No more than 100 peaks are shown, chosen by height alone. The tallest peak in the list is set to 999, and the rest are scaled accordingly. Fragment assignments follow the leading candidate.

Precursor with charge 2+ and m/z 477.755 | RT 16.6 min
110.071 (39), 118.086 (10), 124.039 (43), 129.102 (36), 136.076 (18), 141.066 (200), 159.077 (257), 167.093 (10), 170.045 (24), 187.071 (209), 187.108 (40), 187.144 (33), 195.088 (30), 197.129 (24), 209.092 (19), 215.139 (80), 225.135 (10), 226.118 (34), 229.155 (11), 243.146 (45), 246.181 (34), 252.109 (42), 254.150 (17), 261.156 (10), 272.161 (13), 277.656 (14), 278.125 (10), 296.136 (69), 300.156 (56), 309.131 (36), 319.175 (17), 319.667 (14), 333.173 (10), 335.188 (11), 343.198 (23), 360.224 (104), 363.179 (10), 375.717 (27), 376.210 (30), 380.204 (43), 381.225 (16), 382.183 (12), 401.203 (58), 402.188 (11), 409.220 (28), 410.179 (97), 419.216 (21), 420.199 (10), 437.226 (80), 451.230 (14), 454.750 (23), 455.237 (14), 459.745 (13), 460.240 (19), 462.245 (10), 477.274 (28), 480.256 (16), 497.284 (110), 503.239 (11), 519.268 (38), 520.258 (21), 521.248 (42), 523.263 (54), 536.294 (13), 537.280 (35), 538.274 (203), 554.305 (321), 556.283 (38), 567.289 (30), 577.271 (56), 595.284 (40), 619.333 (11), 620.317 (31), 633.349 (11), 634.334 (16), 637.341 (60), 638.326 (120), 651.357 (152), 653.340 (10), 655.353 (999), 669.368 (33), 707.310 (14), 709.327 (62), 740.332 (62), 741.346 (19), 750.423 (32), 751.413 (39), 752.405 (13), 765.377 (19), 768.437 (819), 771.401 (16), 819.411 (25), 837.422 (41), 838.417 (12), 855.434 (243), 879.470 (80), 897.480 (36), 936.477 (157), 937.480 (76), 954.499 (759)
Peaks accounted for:
118.086: y1 +V
246.181: y2 +K
360.224: y3 +N
497.284: y4 +H
554.305: y5 +G
277.656: y5++
655.353: y6 +T
768.437: y7 +I
897.480: y8 +E
187.071: b2 +GE
300.156: b3 +I
401.203: b4 +T
595.284: b6 +GH
709.327: b7 +N
837.422: b8 +K
419.216: b8++
229.155: y2-NH3
343.198: y3-NH3
480.256: y4-NH3
537.280: y5-NH3
637.341: y6-H2O
638.326: y6-NH3
319.175: y6-H2O++
319.667: y6-NH3++
750.423: y7-H2O
751.413: y7-NH3
375.717: y7-H2O++
376.210: y7-NH3++
879.470: y8-H2O
577.271: b6-H2O
819.411: b8-H2O
159.077: a2
272.161: a3
567.289: a6
954.499: prec
167.093: internal GH-CO
187.144: internal IT-CO
195.088: internal GH
197.129: internal IT-H2O
215.139: internal IT
243.146: internal NK
252.109: internal HN
278.125: internal TGH-H2O
296.136: internal TGH
309.131: internal GHN
380.204: internal HNK
409.220: internal ITGH
410.179: internal TGHN
437.226: internal GHNK
110.071: imm. H
Sequences that fit:
* GEITGHNKV [0.99]
PTMs: none
Molecular formula: C40H67N13O14
Intensity explained: 73%
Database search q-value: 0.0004

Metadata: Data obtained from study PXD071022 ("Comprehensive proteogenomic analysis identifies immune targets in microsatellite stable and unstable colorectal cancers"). The sample was prepared from Homo sapiens. Conditions of this sample: material: primary tumor tissue (colon); clinical group: colorectal adenocarcinoma; extract: HLA class I peptides (W6/32 immunoprecipitation). Protease digestion: not performed. The mass spectrometer used for acquisition was Orbitrap Ascend.